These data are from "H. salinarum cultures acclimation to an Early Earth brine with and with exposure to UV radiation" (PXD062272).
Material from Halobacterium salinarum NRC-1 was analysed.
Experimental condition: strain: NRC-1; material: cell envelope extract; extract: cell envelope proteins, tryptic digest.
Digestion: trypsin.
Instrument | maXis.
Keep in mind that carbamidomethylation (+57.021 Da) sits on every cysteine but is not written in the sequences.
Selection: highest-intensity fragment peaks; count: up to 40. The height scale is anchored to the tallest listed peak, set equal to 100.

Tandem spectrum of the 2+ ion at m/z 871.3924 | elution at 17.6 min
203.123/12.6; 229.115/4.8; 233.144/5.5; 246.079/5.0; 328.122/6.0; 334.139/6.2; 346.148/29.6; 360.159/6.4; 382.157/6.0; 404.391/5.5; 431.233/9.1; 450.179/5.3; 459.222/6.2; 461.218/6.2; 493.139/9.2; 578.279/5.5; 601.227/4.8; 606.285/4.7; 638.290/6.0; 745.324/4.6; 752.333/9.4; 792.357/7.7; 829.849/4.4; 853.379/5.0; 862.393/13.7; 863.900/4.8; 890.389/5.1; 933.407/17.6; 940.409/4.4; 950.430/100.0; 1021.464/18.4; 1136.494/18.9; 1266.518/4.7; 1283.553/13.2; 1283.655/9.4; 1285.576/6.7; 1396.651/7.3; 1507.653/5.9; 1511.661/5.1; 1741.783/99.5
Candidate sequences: {"VMDLFDAPTNYENGR": "firm, 99%"}
Modifications: none | Elemental formula: C75H112N20O26S | Theoretical neutral mass: 1740.7777 Da | Backbone bonds with an ion: 9 of 14 | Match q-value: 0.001 | Measured neutral mass: 1740.770 Da
Annotation:
- 203.123: a2
- 334.139: internal-FDA
- 346.148: b3
- 360.159: internal-MDL
- 431.233: a4
- 459.222: b4
- 606.285: b5
- 638.290: y5
- 752.333: y6
- 792.357: b7
- 853.379: y7
- 862.393: precursor-H2O(2+)
- 933.407: y8-NH3
- 950.430: y8
- 1021.464: y9
- 1136.494: y10
- 1266.518: y11-NH3
- 1283.553: y11
- 1396.651: y12
- 1511.661: y13
- 1741.783: precursor